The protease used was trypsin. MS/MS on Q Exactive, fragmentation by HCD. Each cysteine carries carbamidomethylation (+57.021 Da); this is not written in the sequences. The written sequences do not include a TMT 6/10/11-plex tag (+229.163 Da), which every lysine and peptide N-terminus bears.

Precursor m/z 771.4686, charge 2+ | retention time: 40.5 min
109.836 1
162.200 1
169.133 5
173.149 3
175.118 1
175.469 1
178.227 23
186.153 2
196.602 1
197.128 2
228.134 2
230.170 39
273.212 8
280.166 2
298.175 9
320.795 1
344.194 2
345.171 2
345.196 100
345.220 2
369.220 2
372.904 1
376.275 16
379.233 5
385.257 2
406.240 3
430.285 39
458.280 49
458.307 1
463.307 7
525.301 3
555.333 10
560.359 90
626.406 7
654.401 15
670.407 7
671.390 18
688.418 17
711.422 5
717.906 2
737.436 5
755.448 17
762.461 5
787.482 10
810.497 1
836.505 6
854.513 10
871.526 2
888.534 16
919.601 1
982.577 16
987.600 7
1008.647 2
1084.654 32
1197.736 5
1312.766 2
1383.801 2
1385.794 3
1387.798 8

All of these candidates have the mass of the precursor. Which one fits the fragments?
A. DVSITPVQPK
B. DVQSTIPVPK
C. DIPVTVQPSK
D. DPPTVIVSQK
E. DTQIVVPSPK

Candidate C, DIPVTVQPSK.

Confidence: very strong
Explained peaks:
y1: 376.275
y2: 463.307
y3: 560.359
y4: 688.418
y5: 787.482
y6: 888.534
y7: 987.600
y8: 1084.654
y9: 1197.736
b1: 345.196
b2: 458.280
b3: 555.333
b4: 654.401
b5: 755.448
b6: 854.513
b7: 982.577
y4-H2O: 670.407
y4-NH3: 671.390
b5-H2O: 737.436
b6-H2O: 836.505
a2: 430.285
a4: 626.406
prec-H2O++: 762.461
internal-PV-CO: 169.133
internal-PV: 197.128
internal-VQ: 228.134
internal-PVT-H2O: 280.166
internal-PVT: 298.175
internal-PVTVQ: 525.301
intact tag: 230.170